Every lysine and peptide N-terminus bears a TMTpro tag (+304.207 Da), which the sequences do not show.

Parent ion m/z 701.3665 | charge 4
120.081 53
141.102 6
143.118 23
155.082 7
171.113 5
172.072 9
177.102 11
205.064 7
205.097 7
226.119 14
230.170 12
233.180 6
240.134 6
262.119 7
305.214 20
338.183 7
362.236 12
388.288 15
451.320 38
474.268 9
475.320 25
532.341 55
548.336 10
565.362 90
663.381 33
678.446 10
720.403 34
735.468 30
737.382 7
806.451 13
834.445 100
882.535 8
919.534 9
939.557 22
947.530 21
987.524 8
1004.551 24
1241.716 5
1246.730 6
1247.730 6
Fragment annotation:
y1 451.320
y2 565.362
y3 678.446
y4 735.468
y5 882.535
y6 939.557
b1 362.236
b2 475.320
b3 532.341
b4 663.381
b5 720.403
b6 834.445
b7 947.530
b8 1004.551
y2-NH3 548.336
b8-NH3 987.524
a6 806.451
a7 919.534
int IG-CO 143.118
int GP 155.082
int IG 171.113
int GN 172.072
int GF-CO 177.102
int GM[Oxidation] 205.064
int GF 205.097
int GPA 226.119
int GFG 262.119
Imm-F 120.081
cleaved tag 305.214
Possible peptides: {"GIGMGNIGPAGM[Oxidation]GMEGIGFGINK": 0.50, "GIGMGNIGPAGMGM[Oxidation]EGIGFGINK": 0.50}
Too few site-determining ions to place the modification firmly.
Precursor neutral mass: 2801.437 Da

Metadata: Derived from Homo sapiens. Recorded for this sample: strain: LNCaP; material: nuclear lysate. The proteins were cleaved with trypsin. The instrument in this experiment was Orbitrap Exploris 480; ions were fragmented by HCD.